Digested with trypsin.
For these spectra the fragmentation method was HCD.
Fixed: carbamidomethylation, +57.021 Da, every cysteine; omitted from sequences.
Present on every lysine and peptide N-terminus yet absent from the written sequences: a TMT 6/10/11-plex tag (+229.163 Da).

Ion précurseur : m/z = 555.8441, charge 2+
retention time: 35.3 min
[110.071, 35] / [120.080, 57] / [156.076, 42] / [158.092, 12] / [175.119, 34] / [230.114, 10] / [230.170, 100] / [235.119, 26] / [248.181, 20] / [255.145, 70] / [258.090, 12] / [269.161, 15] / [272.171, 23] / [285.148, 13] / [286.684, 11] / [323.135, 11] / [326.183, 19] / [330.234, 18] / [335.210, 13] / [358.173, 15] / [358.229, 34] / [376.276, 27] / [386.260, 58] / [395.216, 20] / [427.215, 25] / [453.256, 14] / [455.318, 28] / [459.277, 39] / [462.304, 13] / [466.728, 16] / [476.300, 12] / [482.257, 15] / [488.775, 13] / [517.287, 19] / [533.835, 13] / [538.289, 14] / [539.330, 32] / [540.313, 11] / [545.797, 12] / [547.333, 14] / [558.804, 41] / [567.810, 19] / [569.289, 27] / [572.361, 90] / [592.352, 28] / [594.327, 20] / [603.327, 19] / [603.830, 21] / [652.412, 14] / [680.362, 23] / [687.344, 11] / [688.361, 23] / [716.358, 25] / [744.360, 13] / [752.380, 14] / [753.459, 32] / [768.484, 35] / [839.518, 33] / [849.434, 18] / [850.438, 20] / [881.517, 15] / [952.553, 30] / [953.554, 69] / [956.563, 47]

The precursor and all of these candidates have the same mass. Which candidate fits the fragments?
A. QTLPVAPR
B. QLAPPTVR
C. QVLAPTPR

A - QTLPVAPR.

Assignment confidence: 99%
Identified fragments: y1 175.12, y2 272.17, y5 539.33, y6 652.41, y7 753.46, b1 358.23, b2 459.28, b3 572.36, b5 768.48, b6 839.52, y1-NH3 158.09, y2-NH3 255.15, y3-NH3 326.18, a1 330.23, prec-NH3²⁺ 547.33, intact tag 230.17